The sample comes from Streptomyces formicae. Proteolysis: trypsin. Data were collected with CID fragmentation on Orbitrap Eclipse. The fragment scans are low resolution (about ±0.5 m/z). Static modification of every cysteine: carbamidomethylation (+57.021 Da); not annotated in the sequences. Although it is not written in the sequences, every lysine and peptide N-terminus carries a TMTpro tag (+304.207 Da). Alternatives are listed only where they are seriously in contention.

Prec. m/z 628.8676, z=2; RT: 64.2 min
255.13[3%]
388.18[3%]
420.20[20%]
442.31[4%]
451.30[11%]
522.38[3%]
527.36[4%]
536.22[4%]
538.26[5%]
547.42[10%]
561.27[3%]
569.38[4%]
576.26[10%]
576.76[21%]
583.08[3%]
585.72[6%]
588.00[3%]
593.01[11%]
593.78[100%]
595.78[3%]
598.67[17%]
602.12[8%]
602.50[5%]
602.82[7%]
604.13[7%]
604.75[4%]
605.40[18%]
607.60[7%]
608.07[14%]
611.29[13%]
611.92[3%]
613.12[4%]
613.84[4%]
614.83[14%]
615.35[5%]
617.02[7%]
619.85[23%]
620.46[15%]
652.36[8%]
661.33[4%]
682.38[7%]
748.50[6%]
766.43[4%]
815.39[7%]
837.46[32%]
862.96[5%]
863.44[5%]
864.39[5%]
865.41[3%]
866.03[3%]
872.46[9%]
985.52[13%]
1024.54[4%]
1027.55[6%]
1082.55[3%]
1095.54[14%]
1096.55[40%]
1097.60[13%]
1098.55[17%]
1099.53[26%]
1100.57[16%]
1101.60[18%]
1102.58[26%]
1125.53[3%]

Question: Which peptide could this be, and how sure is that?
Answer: DANPLGLPR
Reliability: 99%

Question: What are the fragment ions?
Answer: 442.31 (y(4)); 652.36 (y(6) +PL); 766.43 (y(7) +N); 837.46 (y(8) +A); 420.20 (b(1) +D); 605.40 (b(3) +AN); 815.39 (b(5) +PL); 872.46 (b(6) +G); 985.52 (b(7) +L); 1082.55 (b(8) +P); 255.13 (y(2)-NH3); 538.26 (y(5)-NH3); 619.85 (prec-H2O 2+)

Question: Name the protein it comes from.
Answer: 2,5-dioxovalerate dehydrogenase (KY5_1790c, A0A291Q5J3), residues 473 to 481.

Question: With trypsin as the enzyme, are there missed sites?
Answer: No.

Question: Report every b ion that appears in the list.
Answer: b1, b3, b5, b6, b7 and b8.